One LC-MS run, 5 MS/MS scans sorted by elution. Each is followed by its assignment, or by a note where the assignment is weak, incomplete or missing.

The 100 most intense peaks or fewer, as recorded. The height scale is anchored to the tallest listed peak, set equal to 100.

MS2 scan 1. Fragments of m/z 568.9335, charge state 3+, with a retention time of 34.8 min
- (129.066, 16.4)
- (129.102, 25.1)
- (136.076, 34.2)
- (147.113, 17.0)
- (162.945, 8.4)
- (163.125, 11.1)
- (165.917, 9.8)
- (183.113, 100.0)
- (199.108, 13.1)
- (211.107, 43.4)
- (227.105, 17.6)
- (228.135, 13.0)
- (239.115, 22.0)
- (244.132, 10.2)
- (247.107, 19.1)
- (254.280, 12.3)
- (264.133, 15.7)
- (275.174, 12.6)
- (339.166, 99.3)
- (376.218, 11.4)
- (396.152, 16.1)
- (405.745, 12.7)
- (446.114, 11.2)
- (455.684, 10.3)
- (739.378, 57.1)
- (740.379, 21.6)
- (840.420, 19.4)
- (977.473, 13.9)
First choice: no confident match

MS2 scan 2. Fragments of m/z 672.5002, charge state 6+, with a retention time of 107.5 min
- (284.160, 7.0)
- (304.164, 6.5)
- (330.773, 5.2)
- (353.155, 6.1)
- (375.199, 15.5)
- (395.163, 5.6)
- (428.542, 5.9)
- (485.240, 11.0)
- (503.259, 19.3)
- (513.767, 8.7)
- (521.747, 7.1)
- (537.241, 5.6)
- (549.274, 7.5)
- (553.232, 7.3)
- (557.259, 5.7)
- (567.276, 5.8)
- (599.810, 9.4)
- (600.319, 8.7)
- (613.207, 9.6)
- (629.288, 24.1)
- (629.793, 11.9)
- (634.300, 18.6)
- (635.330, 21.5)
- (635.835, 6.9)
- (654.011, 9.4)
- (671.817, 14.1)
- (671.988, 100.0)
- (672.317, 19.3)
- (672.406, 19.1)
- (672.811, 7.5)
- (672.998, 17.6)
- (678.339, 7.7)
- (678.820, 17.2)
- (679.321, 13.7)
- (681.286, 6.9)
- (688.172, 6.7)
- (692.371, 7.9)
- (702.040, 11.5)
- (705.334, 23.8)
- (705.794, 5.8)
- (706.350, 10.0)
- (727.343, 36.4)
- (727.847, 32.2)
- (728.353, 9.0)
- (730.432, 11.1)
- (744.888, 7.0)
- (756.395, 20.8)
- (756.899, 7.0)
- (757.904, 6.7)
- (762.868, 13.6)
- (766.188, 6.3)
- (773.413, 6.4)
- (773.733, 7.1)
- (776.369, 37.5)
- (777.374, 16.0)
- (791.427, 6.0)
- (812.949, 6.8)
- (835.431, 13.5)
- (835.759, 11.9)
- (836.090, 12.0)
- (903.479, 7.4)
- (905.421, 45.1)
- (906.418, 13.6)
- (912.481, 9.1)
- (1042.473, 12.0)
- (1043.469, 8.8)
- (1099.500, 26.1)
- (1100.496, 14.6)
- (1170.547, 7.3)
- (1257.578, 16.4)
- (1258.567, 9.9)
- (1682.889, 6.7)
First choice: no reliable match

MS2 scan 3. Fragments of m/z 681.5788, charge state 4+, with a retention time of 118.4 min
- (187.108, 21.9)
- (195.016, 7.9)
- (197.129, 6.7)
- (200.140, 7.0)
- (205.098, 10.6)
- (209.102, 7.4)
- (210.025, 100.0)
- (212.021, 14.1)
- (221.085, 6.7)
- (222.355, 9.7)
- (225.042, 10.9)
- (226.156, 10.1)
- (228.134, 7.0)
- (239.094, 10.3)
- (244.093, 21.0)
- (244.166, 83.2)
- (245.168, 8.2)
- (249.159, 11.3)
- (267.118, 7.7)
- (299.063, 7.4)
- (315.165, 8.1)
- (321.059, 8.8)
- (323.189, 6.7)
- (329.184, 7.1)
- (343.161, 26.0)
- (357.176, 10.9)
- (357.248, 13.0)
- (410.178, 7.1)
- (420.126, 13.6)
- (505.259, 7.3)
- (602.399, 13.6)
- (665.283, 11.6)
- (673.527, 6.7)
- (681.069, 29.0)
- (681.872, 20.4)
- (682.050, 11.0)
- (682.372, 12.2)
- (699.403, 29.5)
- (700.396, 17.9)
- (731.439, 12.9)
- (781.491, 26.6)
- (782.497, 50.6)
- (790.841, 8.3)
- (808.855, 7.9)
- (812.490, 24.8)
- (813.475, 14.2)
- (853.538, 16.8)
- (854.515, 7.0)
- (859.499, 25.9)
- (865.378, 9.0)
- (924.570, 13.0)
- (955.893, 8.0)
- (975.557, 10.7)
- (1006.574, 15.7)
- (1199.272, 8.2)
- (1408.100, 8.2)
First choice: not identified

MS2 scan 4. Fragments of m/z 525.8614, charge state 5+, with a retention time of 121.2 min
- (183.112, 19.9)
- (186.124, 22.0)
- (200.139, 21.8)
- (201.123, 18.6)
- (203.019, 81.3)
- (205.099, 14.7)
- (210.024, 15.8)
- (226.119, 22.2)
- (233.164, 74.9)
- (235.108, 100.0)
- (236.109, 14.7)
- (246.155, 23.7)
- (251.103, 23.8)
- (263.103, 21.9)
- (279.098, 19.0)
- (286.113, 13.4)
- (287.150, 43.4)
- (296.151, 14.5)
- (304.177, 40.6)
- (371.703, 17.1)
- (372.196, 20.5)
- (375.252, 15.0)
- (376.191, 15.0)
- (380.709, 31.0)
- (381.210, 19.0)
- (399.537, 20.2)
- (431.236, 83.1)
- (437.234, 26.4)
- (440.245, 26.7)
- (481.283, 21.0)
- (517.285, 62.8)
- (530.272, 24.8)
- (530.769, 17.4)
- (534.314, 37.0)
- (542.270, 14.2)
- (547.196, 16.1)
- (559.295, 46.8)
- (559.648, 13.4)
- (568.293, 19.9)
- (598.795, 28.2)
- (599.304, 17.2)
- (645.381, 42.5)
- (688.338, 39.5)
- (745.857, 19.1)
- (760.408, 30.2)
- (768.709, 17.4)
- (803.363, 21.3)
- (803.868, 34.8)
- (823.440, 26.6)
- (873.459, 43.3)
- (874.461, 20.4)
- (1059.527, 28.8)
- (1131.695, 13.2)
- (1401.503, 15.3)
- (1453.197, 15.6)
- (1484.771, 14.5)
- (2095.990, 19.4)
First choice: unassigned

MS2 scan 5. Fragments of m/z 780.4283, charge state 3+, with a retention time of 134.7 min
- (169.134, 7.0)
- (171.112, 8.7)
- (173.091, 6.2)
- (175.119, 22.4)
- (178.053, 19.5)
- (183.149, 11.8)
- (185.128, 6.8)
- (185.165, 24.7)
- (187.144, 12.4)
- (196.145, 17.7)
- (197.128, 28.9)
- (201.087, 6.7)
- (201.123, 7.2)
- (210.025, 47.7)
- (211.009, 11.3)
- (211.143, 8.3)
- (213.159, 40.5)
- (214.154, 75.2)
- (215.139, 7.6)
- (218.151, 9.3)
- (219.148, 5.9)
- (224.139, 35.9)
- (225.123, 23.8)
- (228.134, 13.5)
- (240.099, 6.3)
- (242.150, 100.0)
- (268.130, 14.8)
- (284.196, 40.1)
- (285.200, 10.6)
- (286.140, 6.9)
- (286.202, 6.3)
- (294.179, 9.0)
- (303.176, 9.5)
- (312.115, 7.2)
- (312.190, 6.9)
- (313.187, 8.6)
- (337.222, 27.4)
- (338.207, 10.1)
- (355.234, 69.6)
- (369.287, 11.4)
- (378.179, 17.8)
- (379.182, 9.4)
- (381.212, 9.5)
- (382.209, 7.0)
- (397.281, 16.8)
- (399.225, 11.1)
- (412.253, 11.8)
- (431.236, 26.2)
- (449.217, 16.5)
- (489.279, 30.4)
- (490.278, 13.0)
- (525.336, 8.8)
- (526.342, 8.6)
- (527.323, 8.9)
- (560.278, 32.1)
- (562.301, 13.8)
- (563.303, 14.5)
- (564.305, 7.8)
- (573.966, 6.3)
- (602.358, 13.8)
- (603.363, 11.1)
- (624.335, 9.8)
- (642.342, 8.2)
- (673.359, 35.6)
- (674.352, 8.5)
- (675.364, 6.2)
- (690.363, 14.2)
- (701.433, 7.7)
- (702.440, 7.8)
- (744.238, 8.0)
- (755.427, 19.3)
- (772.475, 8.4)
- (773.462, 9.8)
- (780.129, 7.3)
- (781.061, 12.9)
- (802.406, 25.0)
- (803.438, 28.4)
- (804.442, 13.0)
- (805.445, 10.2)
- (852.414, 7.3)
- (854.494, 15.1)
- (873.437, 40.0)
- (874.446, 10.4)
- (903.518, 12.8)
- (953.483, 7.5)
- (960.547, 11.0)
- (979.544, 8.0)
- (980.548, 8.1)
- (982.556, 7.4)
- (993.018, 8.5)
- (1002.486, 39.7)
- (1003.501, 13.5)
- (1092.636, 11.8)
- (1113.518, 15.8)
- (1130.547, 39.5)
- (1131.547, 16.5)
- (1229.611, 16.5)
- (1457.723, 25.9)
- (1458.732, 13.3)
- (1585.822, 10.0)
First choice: not identified
Part of the spectrum fits: VLAIQPC[Carbamidomethyl]NC[Carbamidomethyl]ETFVLQLAC[Carbamidomethyl]AK (3+), giving b2+ = 213.159; y2+ = 218.151; b3+ = 284.196; y3+ = 378.179; b4+ = 397.281; y4+ = 449.217; b5+ = 525.336; y5+ = 562.301; y6+ = 690.363

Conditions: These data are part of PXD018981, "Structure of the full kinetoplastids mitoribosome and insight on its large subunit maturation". The study covers Leishmania tarentolae and Trypanosoma cruzi cruzi. Proteolysis was carried out with trypsin. The peptide ions were fragmented by HCD; the mass spectrometer was Q Exactive.